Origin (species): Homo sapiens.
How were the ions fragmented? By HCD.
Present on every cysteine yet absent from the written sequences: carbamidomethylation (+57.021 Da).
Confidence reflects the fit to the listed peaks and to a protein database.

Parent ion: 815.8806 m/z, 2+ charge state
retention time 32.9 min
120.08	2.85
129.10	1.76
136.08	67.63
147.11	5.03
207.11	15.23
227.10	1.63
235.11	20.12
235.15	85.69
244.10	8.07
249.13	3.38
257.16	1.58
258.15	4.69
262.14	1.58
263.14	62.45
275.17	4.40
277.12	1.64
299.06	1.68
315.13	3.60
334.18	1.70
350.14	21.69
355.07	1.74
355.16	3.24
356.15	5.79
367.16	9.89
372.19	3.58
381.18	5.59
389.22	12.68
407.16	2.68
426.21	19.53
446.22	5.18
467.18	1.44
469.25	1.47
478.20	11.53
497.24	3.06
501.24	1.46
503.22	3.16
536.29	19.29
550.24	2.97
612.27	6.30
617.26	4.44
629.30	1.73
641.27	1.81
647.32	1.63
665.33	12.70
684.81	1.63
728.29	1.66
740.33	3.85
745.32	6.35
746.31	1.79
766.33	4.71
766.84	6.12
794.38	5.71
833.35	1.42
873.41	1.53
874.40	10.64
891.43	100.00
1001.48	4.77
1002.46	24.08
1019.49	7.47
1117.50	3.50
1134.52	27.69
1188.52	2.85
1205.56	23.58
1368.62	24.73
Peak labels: y7 = 891.43; a2 = 235.15; Imm-Y = 136.08; b2 = 263.14; y9 = 1134.52; y11 = 1368.62; y8-NH3 = 1002.46; y10 = 1205.56; internal-YAD = 350.14; internal-YA = 235.11; b3 = 426.21; y4 = 536.29; internal-YA-CO = 207.11; y5 = 665.33; y3 = 389.22; internal-YADQ = 478.20; y7-NH3 = 874.40; internal-DQ = 244.10; y8 = 1019.49; internal-PEEFNQ = 745.32; b5 = 612.27; internal-PEE = 356.15; y6 = 794.38; y7(2+) = 446.22; y1 = 147.11; y8-H2O = 1001.48; y2-NH3 = 258.15; internal-PEEFN = 617.26; y2 = 275.17; b6 = 740.33; internal-ADQ = 315.13; y3-NH3 = 372.19; y9-NH3 = 1117.50; internal-EF-CO = 249.13; internal-QPE = 355.16; internal-PEEF = 503.22; b4 = 497.24; Imm-F = 120.08; y1-H2O = 129.10; internal-VYA = 334.18; internal-EF = 277.12; y5-H2O = 647.32; internal-PE = 227.10; y11(2+) = 684.81; y2-H2O = 257.16; a4 = 469.25; y8-H2O(2+) = 501.24
Peptide call: YVYADQPEEFNQK (confidence 0.99)
Modified residues: none; Formula: C74H103N17O25; Error: +9.5 ppm; Matched intensity: 93%; Protein: 1-acylglycerol-3-phosphate O-acyltransferase ABHD5 (ABHD5, Q8WTS1)